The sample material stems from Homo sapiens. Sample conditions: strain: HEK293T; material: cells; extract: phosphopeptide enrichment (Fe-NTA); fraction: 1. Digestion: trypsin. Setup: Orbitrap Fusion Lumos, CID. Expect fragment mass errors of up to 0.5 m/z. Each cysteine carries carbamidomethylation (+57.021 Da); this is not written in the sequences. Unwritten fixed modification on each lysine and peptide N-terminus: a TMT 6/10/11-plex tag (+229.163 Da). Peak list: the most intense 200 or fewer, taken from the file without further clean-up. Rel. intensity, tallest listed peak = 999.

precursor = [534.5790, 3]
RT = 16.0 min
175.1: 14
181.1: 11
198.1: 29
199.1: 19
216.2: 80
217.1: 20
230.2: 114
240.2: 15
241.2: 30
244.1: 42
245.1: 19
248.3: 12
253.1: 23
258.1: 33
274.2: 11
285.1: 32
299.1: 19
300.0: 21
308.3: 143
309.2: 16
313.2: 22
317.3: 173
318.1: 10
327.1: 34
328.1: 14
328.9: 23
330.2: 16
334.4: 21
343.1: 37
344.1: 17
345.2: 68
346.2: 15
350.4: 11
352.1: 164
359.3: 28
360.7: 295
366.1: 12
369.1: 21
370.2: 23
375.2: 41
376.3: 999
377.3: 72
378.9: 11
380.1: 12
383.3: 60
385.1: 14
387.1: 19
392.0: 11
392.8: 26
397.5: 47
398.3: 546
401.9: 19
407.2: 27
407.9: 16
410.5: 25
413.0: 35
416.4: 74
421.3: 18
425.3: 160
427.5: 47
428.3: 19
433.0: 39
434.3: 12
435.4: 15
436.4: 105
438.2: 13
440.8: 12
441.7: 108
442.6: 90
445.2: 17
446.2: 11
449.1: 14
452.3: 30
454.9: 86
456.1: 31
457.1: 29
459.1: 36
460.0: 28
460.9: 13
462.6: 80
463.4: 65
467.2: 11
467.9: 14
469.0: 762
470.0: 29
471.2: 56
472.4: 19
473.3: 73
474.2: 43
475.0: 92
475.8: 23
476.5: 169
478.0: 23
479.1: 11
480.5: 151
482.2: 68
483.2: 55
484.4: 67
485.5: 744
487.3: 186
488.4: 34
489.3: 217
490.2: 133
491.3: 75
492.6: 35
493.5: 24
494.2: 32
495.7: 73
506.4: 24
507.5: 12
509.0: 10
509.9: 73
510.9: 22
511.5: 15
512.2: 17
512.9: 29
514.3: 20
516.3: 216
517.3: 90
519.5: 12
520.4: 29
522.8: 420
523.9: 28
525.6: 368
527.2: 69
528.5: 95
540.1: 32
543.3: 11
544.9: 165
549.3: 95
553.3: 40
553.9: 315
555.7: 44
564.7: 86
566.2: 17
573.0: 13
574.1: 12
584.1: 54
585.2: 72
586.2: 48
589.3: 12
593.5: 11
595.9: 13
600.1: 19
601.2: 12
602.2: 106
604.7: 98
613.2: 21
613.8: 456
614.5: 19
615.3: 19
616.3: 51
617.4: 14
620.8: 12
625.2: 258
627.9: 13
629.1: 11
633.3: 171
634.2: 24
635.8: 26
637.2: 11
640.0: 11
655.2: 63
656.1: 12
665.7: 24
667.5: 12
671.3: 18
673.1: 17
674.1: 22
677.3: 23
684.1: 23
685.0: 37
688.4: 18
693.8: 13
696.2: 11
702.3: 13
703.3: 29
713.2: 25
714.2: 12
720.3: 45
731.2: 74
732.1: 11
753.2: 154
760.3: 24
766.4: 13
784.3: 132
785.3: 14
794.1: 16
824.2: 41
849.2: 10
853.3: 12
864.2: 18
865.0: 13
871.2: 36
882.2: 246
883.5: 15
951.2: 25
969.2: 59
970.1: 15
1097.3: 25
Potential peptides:
- S[Phospho]LY[Phospho]EETNK: 99%
Modifications: phosphorylation on S1 and phosphorylation on Y3
Elemental formula: C58[13C]8H108N12[15N]2O27P2
Precursor mass error: -2.6 ppm
Explained intensity: 23%
Protein match: Putative TBC1 domain family member 29 (TBC1D29P, Q9UFV1)
Residues: 60-67
Organism: Homo sapiens
Assigned peaks:
360.7	y4^2+
376.3	y1
377.3	y1 isotope
425.3	y5^2+
441.7	b4^2+
528.5	precursor-18^3+
564.7	b7-98^2+
604.7	b7-18^2+
613.8	b7^2+
655.2	b3-98
656.1	b3-98 isotope
720.3	y4
753.2	b3
784.3	b4-98
785.3	b4-98 isotope
882.2	b4